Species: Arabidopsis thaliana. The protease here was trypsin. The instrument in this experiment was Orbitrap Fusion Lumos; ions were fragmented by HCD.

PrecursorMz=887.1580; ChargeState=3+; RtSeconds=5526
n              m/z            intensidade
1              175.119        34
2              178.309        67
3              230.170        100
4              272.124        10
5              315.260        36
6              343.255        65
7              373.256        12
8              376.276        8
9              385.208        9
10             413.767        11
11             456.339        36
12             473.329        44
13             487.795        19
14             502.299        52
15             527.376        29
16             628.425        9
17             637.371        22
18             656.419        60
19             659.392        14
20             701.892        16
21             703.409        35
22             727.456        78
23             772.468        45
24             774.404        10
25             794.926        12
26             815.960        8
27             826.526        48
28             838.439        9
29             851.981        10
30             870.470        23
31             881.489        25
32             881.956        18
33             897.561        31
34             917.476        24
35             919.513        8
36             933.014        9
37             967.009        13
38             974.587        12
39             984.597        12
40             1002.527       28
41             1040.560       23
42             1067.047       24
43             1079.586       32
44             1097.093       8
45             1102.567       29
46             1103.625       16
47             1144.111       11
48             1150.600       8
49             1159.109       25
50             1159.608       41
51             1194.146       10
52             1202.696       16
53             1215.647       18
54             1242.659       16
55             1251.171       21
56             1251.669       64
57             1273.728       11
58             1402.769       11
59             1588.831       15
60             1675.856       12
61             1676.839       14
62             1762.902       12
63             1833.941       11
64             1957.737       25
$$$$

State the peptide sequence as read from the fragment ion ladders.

The precursor sits at m/z 887.1580 with charge 3+, so the neutral mass is 2658.452 Da.

y series from the C-terminal end, starting value H2O + H+ (19.018):
y1 175.119: +156.101 = R
y3 373.256: +198.137 = tentatively V + V
y4 502.299: +129.043 = E
y6 974.587: +472.288 = tentatively D + K(+229.16), order unknown
y7 1103.625: +129.038 = E
y8 1202.696: +99.071 = V
y9 1273.728: +71.032 = A
y10 1402.769: +129.041 = E
y? 1588.831: +186.062 = tentatively W, or A + D, or E + G, order unknown
y? 1762.902: +174.071 = tentatively S + S
y? 1833.941: +71.039 = A
From the end of the y ladder to the whole peptide (MH+): 825.52 = an open gap

b ions: N-terminus first, starting mass one proton (1.007):
b1 343.255: +342.248 = L/I with the terminal +229.16
b2 456.339: +113.084 = L/I
b3 527.376: +71.037 = A
b4 656.419: +129.043 = E
b5 727.456: +71.037 = A
b6 826.526: +99.070 = V
b7 897.561: +71.035 = A
b8 984.597: +87.036 = S

Joining the ladders at b 984.597 and y 1588.831: 87.04 = S

Reading, N- to C-terminus: (+229.16)-LLAEAVASS[gap 186.062]EAVE[gap 472.288]E[gap 198.137]R (unresolved stretches are given as masses). L = Leu or Ile.

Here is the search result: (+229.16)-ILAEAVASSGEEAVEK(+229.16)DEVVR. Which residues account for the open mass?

186.062 = GE (calculated 186.064)
472.288 = K(+229.16)D (calculated 472.285)
198.137 = VV (calculated 198.137)
Calculated mass 2658.448 Da; observed 2658.452 Da.

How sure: almost certain, 99%
Fragment assignments: [(175.119, "y1 +R"), (373.256, "y3 +VV"), (502.299, "y4 +E"), (974.587, "y6 +K(+229.16)D"), (487.795, "y6 2+"), (1103.625, "y7 +E"), (1202.696, "y8 +V"), (1273.728, "y9 +A"), (637.371, "y9 2+"), (1402.769, "y10 +E"), (701.892, "y10 2+"), (1588.831, "y12 +GE"), (794.926, "y12 2+"), (838.439, "y13 2+ +S"), (1762.902, "y14 +S"), (881.956, "y14 2+"), (1833.941, "y15 +A"), (917.476, "y15 2+"), (967.009, "y16 2+ +V"), (1002.527, "y17 2+ +A"), (1067.047, "y18 2+ +E"), (1102.567, "y19 2+ +A"), (1159.109, "y20 2+ +L"), (343.255, "b1 +(+229.16)-I"), (456.339, "b2 +L"), (527.376, "b3 +A"), (656.419, "b4 +E"), (727.456, "b5 +A"), (826.526, "b6 +V"), (897.561, "b7 +A"), (984.597, "b8 +S"), (1079.586, "b17 2+"), (1144.111, "b18 2+ +E"), (1150.600, "y20-NH3 2+"), (315.260, "a1"), (628.425, "a4"), (881.489, "precursor-NH3 3+"), (272.124, "int AEA"), (385.208, "int LAEA"), (230.170, "cleaved tag"), (1159.608, "y20 2+ 13C")]